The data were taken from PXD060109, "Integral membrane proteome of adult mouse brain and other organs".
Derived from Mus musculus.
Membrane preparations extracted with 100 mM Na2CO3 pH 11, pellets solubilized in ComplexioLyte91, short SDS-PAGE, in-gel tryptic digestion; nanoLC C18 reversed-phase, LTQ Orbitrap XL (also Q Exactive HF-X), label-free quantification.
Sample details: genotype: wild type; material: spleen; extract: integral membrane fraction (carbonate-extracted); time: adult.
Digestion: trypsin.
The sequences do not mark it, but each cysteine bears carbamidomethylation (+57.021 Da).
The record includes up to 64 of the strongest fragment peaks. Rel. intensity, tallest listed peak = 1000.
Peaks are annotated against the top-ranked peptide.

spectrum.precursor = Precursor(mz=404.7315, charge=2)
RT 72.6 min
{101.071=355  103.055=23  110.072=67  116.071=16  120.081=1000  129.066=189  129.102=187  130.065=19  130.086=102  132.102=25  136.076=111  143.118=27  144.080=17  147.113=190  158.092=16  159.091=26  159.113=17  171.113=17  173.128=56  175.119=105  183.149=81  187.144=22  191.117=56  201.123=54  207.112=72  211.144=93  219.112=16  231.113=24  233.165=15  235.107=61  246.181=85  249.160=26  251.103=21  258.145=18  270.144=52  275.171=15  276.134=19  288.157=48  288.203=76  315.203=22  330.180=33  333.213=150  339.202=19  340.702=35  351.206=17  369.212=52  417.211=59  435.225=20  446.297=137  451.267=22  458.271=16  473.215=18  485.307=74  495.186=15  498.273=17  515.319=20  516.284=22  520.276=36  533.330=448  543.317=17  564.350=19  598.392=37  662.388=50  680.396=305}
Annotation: 101.07 -> a2, 120.08 -> imm F, 129.07 -> b2, 129.10 -> y1-H2O, 130.09 -> y1-NH3, 147.11 -> y1, 173.13 -> internal SL-CO, 191.12 -> internal AF-CO, 201.12 -> internal SL, 207.11 -> internal FS-CO, 219.11 -> internal AF, 235.11 -> internal FS, 246.18 -> y2, 270.14 -> internal SLS-H2O, 276.13 -> b3, 288.16 -> internal SLS, 315.20 -> y3-H2O, 333.21 -> y3, 340.70 -> y6++, 435.23 -> internal FSLS, 446.30 -> y4, 515.32 -> y5-H2O, 533.33 -> y5, 662.39 -> y6-H2O, 680.40 -> y6
First choice: GAFSLSVK
Chance of being right: 99%
Alternative assignments: none close
Mods: none
Calculated mass: 807.4491 Da
Error: -0.7 ppm
Matched intensity: 73%
Bond coverage: 6 of 7
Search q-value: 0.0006
Stretches of unproven order: G1-A2